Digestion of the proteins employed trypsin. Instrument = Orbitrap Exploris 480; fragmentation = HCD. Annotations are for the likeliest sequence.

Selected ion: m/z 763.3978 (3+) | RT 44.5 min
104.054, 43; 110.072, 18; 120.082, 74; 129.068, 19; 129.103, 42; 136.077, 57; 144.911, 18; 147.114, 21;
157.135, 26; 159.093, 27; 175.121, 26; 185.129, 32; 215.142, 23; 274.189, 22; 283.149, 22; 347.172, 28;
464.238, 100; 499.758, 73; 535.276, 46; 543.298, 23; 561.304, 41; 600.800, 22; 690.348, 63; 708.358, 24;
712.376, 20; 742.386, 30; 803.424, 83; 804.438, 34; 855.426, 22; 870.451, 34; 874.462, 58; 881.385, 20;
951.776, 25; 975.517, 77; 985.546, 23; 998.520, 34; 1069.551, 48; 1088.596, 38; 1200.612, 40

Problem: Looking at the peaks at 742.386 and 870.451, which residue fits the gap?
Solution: The difference is 128.065, which corresponds to glutamine (Q), residue mass 128.059.

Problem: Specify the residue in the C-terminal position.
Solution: R, arginine.

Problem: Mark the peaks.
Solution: 464.238 b9^2+, 803.424 y7, 975.517 y9, 499.758 b10^2+, 690.348 y6, 874.462 y8, 1069.551 b11, 535.276 b11^2+, 104.054 immonium M, 561.304 y5, 1200.612 b12, 1088.596 y10, 870.451 b8, 998.520 b10, 185.129 internal-LA, 742.386 b7, 347.172 y3, 157.135 internal-LA-CO, 175.121 y1, 543.298 b5, 215.142 internal-LT, 855.426 b17-H2O^2+, 600.800 b12^2+, 129.068 internal-GA

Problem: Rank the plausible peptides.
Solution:
  RSDLAAQQGAAMLTALETLGDR: 99%

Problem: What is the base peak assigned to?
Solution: Identity of m/z 464.238: b9^2+ - the first 9 residues (RSDLAAQQG), charge 2+.

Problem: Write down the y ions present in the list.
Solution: y1, y3, y5, y6, y7, y8, y9 and y10.

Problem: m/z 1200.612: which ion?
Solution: m/z 1200.612 is assigned as b12, that is, the first 12 residues (RSDLAAQQGAAM), charge 1+.

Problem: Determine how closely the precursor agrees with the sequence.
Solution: Calc. m/z 763.3936, error +5.5 ppm.